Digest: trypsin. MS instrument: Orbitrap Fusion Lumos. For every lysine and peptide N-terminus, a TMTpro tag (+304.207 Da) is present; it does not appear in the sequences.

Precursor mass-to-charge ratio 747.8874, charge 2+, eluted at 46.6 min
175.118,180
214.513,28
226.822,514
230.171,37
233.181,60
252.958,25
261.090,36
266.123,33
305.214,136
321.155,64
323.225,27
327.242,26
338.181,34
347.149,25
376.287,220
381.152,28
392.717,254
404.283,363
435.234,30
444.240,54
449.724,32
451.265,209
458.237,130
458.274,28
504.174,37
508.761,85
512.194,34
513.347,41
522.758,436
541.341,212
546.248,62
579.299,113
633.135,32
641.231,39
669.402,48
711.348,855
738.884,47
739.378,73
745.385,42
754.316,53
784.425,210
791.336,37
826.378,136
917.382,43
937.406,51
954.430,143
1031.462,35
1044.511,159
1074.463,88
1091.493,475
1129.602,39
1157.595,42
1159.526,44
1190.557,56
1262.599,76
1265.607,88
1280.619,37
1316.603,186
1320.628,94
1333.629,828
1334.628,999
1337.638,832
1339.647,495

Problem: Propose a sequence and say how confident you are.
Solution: VHQDMELYR - 99%

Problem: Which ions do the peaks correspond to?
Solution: 175.118 = y1, 261.090 = ME internal, 266.123 = HQ internal, 305.214 = tag ion, 321.155 = y2-17, 338.181 = y2, 376.287 = a1, 381.152 = HQD internal, 392.717 = b4^2, 404.283 = b1, 449.724 = b5-17^2, 451.265 = y3, 458.237 = b5^2, 504.174 = QDME internal, 512.194 = HQDM internal, 513.347 = a2, 522.758 = b6^2, 541.341 = b2, 546.248 = y8^2, 579.299 = b7^2, 669.402 = b3, 711.348 = y5, 738.884 = prec-18^2, 739.378 = prec-17^2, 784.425 = b4, 826.378 = y6, 937.406 = y7-17, 954.430 = y7, 1044.511 = b6, 1074.463 = y8-17, 1091.493 = y8, 1129.602 = a7, 1157.595 = b7

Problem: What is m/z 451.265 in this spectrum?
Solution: You are looking at y3 at m/z 451.265, which corresponds to the last 3 residues (LYR), charge 1+.

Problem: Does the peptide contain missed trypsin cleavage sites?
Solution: None present.

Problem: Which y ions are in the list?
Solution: y1, y2, y3, y5, y6, y7 and y8.